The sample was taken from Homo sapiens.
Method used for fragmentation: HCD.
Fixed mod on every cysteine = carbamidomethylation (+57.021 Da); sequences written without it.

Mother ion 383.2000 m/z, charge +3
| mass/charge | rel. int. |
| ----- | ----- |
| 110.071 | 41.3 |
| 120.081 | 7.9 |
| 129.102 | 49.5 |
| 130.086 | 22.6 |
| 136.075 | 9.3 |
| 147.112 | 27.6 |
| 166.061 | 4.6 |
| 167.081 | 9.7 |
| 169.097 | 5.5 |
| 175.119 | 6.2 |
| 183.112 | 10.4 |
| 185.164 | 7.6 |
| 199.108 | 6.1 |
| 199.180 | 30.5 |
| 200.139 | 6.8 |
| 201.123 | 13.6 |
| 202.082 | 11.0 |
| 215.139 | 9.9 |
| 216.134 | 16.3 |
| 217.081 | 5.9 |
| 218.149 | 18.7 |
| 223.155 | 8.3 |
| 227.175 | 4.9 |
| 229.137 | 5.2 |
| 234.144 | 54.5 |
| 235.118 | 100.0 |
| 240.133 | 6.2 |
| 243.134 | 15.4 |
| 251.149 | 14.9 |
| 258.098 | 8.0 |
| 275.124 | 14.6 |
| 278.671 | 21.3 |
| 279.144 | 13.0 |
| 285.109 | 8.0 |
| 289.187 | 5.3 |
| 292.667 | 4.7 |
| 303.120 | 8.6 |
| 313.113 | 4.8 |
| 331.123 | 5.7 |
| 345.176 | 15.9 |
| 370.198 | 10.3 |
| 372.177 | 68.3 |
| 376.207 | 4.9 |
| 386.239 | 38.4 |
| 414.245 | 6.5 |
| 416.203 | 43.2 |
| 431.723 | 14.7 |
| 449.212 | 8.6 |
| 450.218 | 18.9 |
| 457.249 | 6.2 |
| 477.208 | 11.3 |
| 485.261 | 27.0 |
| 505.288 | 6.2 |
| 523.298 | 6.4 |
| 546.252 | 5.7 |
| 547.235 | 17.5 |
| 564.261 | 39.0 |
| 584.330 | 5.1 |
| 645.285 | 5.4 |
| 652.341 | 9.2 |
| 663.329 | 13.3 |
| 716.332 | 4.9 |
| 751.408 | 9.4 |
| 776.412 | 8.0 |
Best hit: PHHLVNSESK
Assignment confidence: 0.99
Modified residues: none
Molecular formula: C49H78N16O16
Mass error: +0.0 ppm
Cleavages seen: 7 of 9
Organism: Homo sapiens
Measured neutral mass: 1146.578 Da
Residues whose order the peaks leave open: P1-H2, S7-E8
Explained peaks:
* 110.071 = imm H
* 129.102 = y1-H2O
* 130.086 = y1-NH3
* 147.112 = y1
* 202.082 = internal NS
* 216.134 = y2-H2O
* 217.081 = internal SE
* 223.155 = internal HL-CO
* 234.144 = y2
* 235.118 = b2
* 243.134 = b4++
* 251.149 = internal HL
* 275.124 = internal HH
* 292.667 = b5++
* 313.113 = internal NSE-H2O
* 331.123 = internal NSE
* 345.176 = y3-H2O
* 372.177 = b3
* 449.212 = b8-NH3++
* 450.218 = y4
* 485.261 = b4
* 546.252 = y5-H2O
* 547.235 = y5-NH3
* 564.261 = y5
* 584.330 = b5
* 663.329 = y6
* 776.412 = y7